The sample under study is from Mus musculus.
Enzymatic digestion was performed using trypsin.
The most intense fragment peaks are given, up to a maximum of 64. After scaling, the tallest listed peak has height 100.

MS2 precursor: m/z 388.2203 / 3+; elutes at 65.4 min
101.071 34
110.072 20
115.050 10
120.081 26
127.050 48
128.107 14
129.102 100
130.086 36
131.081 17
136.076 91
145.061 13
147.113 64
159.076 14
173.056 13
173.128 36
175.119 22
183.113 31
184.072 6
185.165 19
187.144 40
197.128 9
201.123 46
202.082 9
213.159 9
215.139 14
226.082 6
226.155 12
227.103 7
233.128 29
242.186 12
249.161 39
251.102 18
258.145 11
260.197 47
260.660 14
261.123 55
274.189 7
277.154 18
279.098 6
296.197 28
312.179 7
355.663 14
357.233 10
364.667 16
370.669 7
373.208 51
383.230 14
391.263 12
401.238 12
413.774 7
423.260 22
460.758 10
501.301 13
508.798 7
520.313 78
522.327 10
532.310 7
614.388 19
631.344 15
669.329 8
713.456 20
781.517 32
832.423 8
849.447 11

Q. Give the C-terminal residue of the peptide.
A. Lysine, K.

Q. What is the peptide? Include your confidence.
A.
#1 VTLSNQPYIK (0.99)

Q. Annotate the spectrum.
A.
y1-H2O: 129.102
imm Y: 136.076
y4: 520.313
y1: 147.113
y2: 260.197
b2: 201.123
y1-NH3: 130.086
a2: 173.128
imm Q: 101.071
b2-H2O: 183.113
b3-H2O: 296.197
y3: 423.260
y5-NH3: 631.344
y4^2: 260.660
b4-H2O: 383.230
b4: 401.238
y2-H2O: 242.186
y7: 849.447
y7-NH3: 832.423